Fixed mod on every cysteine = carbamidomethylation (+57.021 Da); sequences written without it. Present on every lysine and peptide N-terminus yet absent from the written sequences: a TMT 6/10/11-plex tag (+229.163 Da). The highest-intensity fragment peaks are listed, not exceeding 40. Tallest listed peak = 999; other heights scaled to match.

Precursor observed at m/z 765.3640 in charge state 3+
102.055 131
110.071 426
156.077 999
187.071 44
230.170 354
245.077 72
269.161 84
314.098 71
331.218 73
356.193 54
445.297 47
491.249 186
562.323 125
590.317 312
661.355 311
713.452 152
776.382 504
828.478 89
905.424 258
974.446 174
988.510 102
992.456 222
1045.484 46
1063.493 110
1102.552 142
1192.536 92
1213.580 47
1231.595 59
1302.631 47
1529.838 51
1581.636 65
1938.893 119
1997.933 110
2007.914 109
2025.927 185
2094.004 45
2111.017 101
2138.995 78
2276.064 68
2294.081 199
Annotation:
ion	m/z
imm. E	102.055
imm. H	110.071
y1	156.077
internal-AD	187.071
tag ion	230.170
internal-DE	245.077
y2	269.161
b1	331.218
y3	356.193
internal-KS	445.297
b2	491.249
a3	562.323
b3	590.317
b4	661.355
y4	713.452
b5	776.382
y5	828.478
b6	905.424
b7-18	974.446
y6	988.510
b7	992.456
b8-18	1045.484
b8	1063.493
y7	1102.552
b9	1192.536
y8-18	1213.580
y8	1231.595
y9	1302.631
b12	1581.636
b13	1938.893
a14	1997.933
b14-18	2007.914
b14	2025.927
a15	2111.017
b15	2138.995
precursor	2294.081
Best candidate: TCVADESAENCDKSLH
Confidence in the match: 0.99
Modified residues: only the fixed ones
Elemental formula: C87[13C]8H154N24[15N]2O35S2
Mass error: -0.8 ppm
Matched intensity: 96%
Cleavages seen: 15 of 15
Taxon: Homo sapiens
Precursor neutral mass: 2293.070 Da
Peptide ends: one end was not made by the enzyme
Residues whose order the peaks leave open: none

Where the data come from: The material is from Homo sapiens. Recorded for this sample: material: esophageal biopsy; multiplexed: Barrett's esophagus, paired adjacent normal and non-Barrett's control biopsies. Protein cleavage by trypsin. Spectra from Q Exactive HF-X. Fragments with a clear isotope pattern were recalculated as singly charged ions.